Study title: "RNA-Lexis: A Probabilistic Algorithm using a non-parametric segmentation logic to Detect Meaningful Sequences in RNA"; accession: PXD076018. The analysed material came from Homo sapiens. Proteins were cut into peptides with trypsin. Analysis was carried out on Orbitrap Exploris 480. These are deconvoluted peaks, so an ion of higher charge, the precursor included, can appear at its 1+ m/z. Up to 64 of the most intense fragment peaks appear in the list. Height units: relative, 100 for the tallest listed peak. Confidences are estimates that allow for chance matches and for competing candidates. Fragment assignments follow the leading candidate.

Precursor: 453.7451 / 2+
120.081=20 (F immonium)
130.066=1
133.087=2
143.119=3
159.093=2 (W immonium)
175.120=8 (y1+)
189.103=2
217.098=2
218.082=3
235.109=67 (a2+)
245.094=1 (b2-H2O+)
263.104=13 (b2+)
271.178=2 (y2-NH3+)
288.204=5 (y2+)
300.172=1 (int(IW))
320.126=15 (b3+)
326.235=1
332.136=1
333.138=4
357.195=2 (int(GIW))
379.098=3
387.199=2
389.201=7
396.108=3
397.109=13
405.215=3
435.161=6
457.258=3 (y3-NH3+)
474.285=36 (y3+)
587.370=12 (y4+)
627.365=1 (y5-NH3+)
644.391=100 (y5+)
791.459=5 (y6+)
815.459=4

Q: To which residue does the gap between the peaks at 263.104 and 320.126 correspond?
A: The interval measures 57.022 and matches glycine (G), residue mass 57.021.

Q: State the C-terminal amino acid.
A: Arginine, symbol R.

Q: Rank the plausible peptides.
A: N(deam)FGIWLR
Match confidence: firm, 99%
Other candidates: none

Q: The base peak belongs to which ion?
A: Ion: y5+. m/z: 644.391. Corresponds to the last 5 residues (GIWLR), charge 1+.

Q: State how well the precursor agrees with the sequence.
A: Calculation gives m/z 453.7452, hence an error of -0.3 ppm.

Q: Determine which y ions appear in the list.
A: y1, y2, y3, y4, y5 and y6.